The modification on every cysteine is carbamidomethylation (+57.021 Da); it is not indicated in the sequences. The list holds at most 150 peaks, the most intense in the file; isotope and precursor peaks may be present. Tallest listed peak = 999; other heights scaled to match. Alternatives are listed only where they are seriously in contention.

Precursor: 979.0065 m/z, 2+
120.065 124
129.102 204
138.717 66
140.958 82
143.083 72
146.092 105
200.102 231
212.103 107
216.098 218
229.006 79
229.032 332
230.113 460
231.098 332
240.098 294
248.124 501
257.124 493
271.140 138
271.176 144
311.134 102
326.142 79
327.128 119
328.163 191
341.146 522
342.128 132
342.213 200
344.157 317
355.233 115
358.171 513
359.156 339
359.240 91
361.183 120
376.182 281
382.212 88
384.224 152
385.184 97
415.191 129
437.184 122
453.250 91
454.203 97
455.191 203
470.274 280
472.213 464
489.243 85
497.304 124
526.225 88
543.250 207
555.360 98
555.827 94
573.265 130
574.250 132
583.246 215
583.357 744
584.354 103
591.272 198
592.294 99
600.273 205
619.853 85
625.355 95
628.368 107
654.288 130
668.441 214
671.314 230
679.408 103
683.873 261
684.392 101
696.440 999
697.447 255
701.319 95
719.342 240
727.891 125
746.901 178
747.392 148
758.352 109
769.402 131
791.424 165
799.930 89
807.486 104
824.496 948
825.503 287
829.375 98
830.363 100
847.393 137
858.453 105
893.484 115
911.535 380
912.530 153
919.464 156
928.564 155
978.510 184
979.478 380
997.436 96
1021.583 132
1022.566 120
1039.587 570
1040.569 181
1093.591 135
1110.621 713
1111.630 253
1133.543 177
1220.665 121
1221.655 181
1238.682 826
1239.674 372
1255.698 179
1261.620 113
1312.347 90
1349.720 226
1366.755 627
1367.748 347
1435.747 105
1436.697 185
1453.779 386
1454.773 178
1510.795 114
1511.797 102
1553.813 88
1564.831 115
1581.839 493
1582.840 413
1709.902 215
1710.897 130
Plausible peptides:
1) KAAAQLLQSQAQQSGAQQT [very high]
Chemical formula: C80H137N27O30
Backbone bonds with an ion: 16 of 18
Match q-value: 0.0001
Organism: Homo sapiens
Order taken from the database: K1-A3
Fragment matches: 120.07: y1 | 143.08: int(AA) | 200.10: int(AQ) | 216.10: int(QS) | 230.11: y2-H2O | 231.10: y2-NH3 | 248.12: y2 | 257.12: int(QQ) | 271.14: int(AAQ) | 271.18: b3 | 328.16: int(QAQ) | 342.21: b4 | 344.16: int(QSQ) | 355.23: int(QLL) | 358.17: y3-H2O | 359.16: y3-NH3 | 376.18: y3 | 384.22: int(AAQL) | 385.18: int(GAQQ) | 415.19: int(QSQA) | 453.25: b5-NH3 | 470.27: b5 | 555.36: a6 | 555.83: b11²⁺ | 573.27: y6-H2O | 574.25: y6-NH3 | 583.36: b6 | 591.27: y6 | 619.85: b12²⁺ | 668.44: a7 | 679.41: b7-NH3 | 683.87: b13²⁺ | 696.44: b7 | 697.45: b7 M+1 | 701.32: y7-H2O | 719.34: y7 | 746.90: b15-H2O²⁺ | 747.39: b15-NH3²⁺ | 791.42: b16²⁺ | 807.49: b8-NH3 | 824.50: b8 | 825.50: b8 M+1 | 829.38: y8-H2O | 830.36: y8-NH3 | 847.39: y8 | 911.54: b9 | 912.53: b9 M+1 | 919.46: b18²⁺ | 1021.58: b10-H2O | 1022.57: b10-NH3 | 1039.59: b10 | 1093.59: b11-NH3 | 1110.62: b11 | 1111.63: b11 M+1 | 1220.67: b12-H2O | 1221.66: b12-NH3 | 1238.68: b12 | 1349.72: b13-NH3 | 1366.76: b13 | 1367.75: b13 M+1 | 1435.75: b14-H2O | 1453.78: b14 | 1454.77: b14 M+1 | 1510.80: b15 | 1511.80: b15 M+1 | 1564.83: b16-NH3 | 1581.84: b16 | 1582.84: b16 M+1 | 1709.90: b17 | 1710.90: b17 M+1

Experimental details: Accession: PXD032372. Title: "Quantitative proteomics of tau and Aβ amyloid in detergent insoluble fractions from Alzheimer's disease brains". The specimen is from Homo sapiens. 1% sarkosyl extraction of frontal cortex, 100,000g pellet, trypsin or Lys-N digestion, stable isotope labelled standards, label-free LC-MS/MS on Orbitrap. Sample conditions: material: frontal cortex; clinical group: Alzheimer's disease. For digestion, Lys-N was used. Instrument: Orbitrap Eclipse; fragmentation: HCD.